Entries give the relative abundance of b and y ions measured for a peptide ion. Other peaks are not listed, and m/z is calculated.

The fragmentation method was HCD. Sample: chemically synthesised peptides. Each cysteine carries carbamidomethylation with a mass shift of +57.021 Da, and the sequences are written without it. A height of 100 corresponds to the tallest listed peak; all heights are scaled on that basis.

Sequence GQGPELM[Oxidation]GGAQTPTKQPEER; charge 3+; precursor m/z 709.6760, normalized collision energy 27
175.119  5 "y1+"
186.087  51 "b2+"
243.109  17 "b3+"
265.632  1 "y4++"
304.162  16 "y2+"
393.709  2 "y6++"
469.204  3 "b5+"
492.759  18 "y8++"
530.257  17 "y4+"
543.283  8 "y9++"
582.288  7 "b6+"
607.312  8 "y10++"
642.831  4 "y11++"
658.315  8 "y5+"
671.341  15 "y12++"
699.852  100 "y13++"
729.324  6 "b7+"
773.370  95 "y14++"
786.410  2 "y6+"
799.386  1 "b16++"
829.912  42 "y15++"
887.458  2 "y7+"
894.433  12 "y16++"
912.433  2 "b18++"
942.960  30 "y17++"
971.470  86 "y18++"
984.511  12 "y8+"
1085.559  3 "y9+"
1143.510  1 "b12+"
1213.617  1 "y10+"

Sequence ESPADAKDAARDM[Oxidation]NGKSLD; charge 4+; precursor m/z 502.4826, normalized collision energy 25
134.045  4 "y1+"
217.082  3 "b2+"
247.129  1 "y2+"
334.161  1 "y3+"
462.256  1 "y4+"
479.565  2 "y13+++"
503.244  40 "y14+++"
519.277  1 "y5+"
526.245  1 "y9++"
541.586  20 "y15+++"
561.764  5 "y10++"
565.265  31 "y16+++"
597.283  5 "y11++"
597.616  100 "y17+++"
626.627  6 "y18+++"
654.796  12 "y12++"
718.844  1 "y13++"
754.362  1 "y14++"
811.876  2 "y15++"
847.394  1 "y16++"

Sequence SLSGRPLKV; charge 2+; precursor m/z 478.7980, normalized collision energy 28
118.086  11 "y1+"
201.123  30 "b2+"
246.181  6 "y2+"
288.155  2 "b3+"
378.740  12 "y7++"
420.259  3 "b8++"
435.282  8 "y8++"
456.318  3 "y4+"
501.278  5 "b5+"
598.331  1 "b6+"
669.441  11 "y6+"
711.415  12 "b7+"
756.473  100 "y7+"
839.510  9 "b8+"
869.557  1 "y8+"

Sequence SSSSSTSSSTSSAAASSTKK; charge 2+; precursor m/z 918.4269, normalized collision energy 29
463.287  27 "y4+"
550.320  56 "y5+"
621.357  47 "y6+"
692.394  52 "y7+"
744.363  47 "y16++"
763.431  40 "y8+"
787.879  40 "y17++"
831.395  42 "y18++"
850.463  44 "y9+"
937.495  58 "y10+"
1038.543  68 "y11+"
1125.575  64 "y12+"
1212.607  91 "y13+"
1299.639  100 "y14+"
1400.686  54 "y15+"
1487.718  24 "y16+"

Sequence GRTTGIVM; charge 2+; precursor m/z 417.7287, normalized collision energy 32
150.058  56 "y1+"
214.130  2 "b2+"
237.127  1 "b5++"
249.127  15 "y2+"
293.669  1 "b6++"
315.178  1 "b3+"
416.225  1 "b4+"
473.247  28 "b5+"
586.331  100 "b6+"
685.399  32 "b7+"

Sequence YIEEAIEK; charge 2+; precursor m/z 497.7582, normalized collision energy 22
147.113  2 "y1+"
276.155  3 "y2+"
277.155  36 "b2+"
359.685  1 "y6++"
389.239  2 "y3+"
406.197  3 "b3+"
416.227  3 "y7++"
460.277  4 "y4+"
535.240  1 "b4+"
589.319  9 "y5+"
606.277  1 "b5+"
718.362  100 "y6+"
719.361  28 "b6+"
831.446  11 "y7+"
848.404  1 "b7+"

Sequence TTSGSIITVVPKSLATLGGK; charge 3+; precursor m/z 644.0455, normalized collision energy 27
147.113  1 "y1+"
203.103  17 "b2+"
261.156  1 "y3+"
347.156  1 "b4+"
374.240  1 "y4+"
475.287  1 "y5+"
486.298  6 "y10++"
535.832  2 "y11++"
546.325  1 "y6+"
585.366  2 "y12++"
635.890  6 "y13++"
692.432  14 "y14++"
746.441  2 "y8+"
748.974  7 "y15++"
792.490  8 "y16++"
821.001  22 "y17++"
864.517  100 "y18++"
915.041  7 "y19++"
971.588  18 "y10+"
1070.657  5 "y11+"
1169.725  3 "y12+"
1270.773  6 "y13+"

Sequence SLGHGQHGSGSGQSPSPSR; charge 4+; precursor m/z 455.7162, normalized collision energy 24
175.119  2 "y1+"
180.106  6 "y3++"
201.123  5 "b2+"
262.151  2 "y2+"
272.148  66 "y5++"
315.664  11 "y6++"
359.204  51 "y3+"
395.204  3 "b4+"
397.515  4 "b13+++"
426.525  6 "b14+++"
446.236  32 "y4+"
451.720  18 "y9++"
452.225  2 "b5+"
458.876  2 "b15+++"
459.712  5 "b10++"
503.228  10 "b11++"
531.739  37 "b12++"
543.289  98 "y5+"
580.284  3 "b6+"
595.768  100 "b13++"
639.284  40 "b14++"
717.343  2 "b7+"
861.396  2 "b9+"
1062.471  2 "b12+"

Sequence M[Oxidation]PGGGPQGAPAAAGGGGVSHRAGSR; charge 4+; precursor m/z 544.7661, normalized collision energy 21
245.095  1 "b2+"
366.523  1 "y12+++"
390.203  2 "y13+++"
413.882  3 "y14+++"
416.160  1 "b5+"
463.749  1 "y9++"
469.911  100 "y16+++"
492.260  3 "y10++"
493.591  2 "y17+++"
512.598  2 "y18+++"
520.771  10 "y11++"
549.282  49 "y12++"
584.800  28 "y13++"
587.635  1 "y20+++"
596.285  1 "b21+++"
620.319  19 "y14++"
625.649  1 "y22+++"
641.271  2 "b7+"
644.656  1 "y23+++"
655.837  8 "y15++"
677.007  1 "y24+++"
698.293  21 "b8+"
704.364  85 "y16++"
739.882  1 "y17++"
768.393  4 "y18++"
769.330  35 "b9+"
937.420  2 "b11+"
1008.457  1 "b12+"

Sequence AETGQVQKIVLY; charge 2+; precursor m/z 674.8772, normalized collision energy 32
182.081  70 "y1+"
201.087  64 "b2+"
295.165  100 "y2+"
302.135  16 "b3+"
359.156  3 "b4+"
394.234  3 "y3+"
421.722  26 "b8++"
478.264  15 "b9++"
487.215  24 "b5+"
527.798  2 "b10++"
586.283  32 "b6+"
635.413  12 "y5+"
714.342  34 "b7+"
763.471  9 "y6+"
842.437  44 "b8+"
862.540  7 "y7+"
955.521  75 "b9+"
990.598  1 "y8+"
1047.620  3 "y9+"
1054.589  59 "b10+"
1148.667  2 "y10+"
1167.673  5 "b11+"